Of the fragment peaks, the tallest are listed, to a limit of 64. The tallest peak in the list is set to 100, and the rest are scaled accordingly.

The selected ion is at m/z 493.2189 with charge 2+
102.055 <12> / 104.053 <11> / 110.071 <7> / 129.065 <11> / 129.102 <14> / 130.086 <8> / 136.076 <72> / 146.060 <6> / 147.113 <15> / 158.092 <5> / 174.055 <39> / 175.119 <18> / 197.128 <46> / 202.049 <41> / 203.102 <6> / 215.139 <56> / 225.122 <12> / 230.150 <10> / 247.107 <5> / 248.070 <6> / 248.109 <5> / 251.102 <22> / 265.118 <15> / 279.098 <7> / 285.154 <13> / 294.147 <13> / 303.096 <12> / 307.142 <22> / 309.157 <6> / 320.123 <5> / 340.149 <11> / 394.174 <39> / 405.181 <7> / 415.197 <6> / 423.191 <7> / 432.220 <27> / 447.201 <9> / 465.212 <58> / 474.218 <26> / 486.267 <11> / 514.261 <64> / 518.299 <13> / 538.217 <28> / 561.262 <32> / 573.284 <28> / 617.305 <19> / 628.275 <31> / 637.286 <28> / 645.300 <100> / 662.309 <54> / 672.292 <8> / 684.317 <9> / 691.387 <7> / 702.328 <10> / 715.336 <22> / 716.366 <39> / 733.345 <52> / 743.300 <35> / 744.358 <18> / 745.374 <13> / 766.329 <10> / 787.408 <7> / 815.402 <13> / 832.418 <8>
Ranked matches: {"EIDYASC[Carbamidomethyl]K": 0.99}
Modifications: carbamidomethylation on C7
Molecular formula: C41H64N10O16S
Calculated monoisotopic mass: 984.4222 Da
Matched intensity: 29%
Backbone bonds with an ion: 6 of 7
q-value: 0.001
Precursor neutral mass: 984.423 Da
Labelled peaks:
102.055  a(1)
129.102  y(1)-H2O
130.086  y(1)-NH3
136.076  immonium Y
147.113  y(1)
215.139  a(2)
225.122  b(2)-H2O
307.142  y(2)
340.149  b(3)-H2O
394.174  y(3)
447.201  y(4)-H2O
465.212  y(4)
628.275  y(5)
743.300  y(6)

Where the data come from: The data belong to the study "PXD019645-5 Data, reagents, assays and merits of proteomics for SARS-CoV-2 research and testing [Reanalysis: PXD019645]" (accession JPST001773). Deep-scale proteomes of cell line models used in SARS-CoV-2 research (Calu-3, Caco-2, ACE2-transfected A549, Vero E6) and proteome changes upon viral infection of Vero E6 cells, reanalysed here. Protein digestion was performed with trypsin. MS/MS acquired on Orbitrap Fusion Lumos.